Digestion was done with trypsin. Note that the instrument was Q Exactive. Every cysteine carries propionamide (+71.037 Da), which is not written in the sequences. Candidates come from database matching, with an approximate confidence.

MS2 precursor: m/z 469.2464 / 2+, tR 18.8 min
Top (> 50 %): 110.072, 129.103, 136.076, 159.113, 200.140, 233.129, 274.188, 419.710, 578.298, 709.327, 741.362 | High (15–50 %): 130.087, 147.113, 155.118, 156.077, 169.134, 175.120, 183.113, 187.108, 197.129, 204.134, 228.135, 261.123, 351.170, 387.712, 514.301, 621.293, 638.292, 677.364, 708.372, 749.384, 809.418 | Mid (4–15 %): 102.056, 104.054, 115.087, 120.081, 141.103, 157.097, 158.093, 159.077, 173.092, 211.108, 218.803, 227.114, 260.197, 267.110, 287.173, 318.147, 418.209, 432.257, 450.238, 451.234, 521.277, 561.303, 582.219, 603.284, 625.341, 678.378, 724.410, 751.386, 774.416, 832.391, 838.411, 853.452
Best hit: VPYGAVM[Oxidation]GK (prob. 0.95)
Modified residues: oxidation on M7
Chemical formula: C42H68N10O12S
Precursor mass error: +4.6 ppm
Share of listed intensity explained: 47%
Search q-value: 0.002
Residues the ladder does not order: none
Fragment matches: 147.11 is y1 | 204.13 is y2 | 351.17 is y3 | 450.24 is y4 | 521.28 is y5 | 578.30 is y6 | 741.36 is y7 | 838.41 is y8 | 419.71 is y8²⁺ | 197.13 is b2 | 129.10 is y1-H2O | 130.09 is y1-NH3 | 187.11 is y2-NH3 | 287.17 is y3-CH4SO | 514.30 is y6-CH4SO | 677.36 is y7-CH4SO | 774.42 is y8-CH4SO | 387.71 is y8-CH4SO²⁺ | 169.13 is a2 | 228.14 is int GAV | 318.15 is int PYG | 104.05 is imm. M | 136.08 is imm. Y